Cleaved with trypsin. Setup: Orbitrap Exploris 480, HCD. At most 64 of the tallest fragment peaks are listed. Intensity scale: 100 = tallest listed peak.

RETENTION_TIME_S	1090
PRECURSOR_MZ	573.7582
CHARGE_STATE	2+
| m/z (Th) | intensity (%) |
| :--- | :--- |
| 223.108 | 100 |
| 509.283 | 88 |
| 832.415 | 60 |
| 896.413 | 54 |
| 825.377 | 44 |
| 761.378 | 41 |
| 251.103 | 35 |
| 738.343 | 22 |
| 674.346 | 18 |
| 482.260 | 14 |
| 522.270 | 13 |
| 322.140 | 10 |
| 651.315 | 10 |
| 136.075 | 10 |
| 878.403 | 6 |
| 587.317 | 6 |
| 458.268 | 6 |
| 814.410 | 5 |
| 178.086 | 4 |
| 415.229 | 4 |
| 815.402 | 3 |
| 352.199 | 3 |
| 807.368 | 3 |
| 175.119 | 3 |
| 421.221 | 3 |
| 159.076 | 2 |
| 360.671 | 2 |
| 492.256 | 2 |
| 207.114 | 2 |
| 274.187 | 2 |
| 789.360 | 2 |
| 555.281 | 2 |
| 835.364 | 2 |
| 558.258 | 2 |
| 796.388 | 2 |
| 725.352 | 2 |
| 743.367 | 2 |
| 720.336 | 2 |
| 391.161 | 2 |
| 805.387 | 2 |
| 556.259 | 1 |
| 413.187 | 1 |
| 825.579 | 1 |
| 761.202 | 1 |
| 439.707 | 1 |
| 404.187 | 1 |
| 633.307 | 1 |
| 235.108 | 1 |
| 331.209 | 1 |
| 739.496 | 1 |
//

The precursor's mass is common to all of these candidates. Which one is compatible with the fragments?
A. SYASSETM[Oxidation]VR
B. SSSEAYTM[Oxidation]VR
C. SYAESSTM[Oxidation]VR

A fits best. Matching b and y ions: 11 for A, 4 for B and 9 for C.

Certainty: very high
Annotation: immonium Y (136.075); int(AS) (159.076); y1 (175.119); int(YA-CO) (207.114); a2 (223.108); int(YA) (235.108); b2 (251.103); y2 (274.187); b3 (322.140); y6-H2O 2+ (360.671); b4-H2O (391.161); y7-H2O 2+ (404.187); y7 2+ (413.187); y3 (421.221); y8-H2O 2+ (439.707); y4 (522.270); y5-CH4SO (587.317); y5-H2O (633.307); y5 (651.315); y6-CH4SO (674.346); y6-H2O (720.336); y6 (738.343); y7-CH4SO (761.378); y7-H2O (807.368); y7 (825.377); y8-CH4SO (832.415); y8-H2O (878.403); y8 (896.413)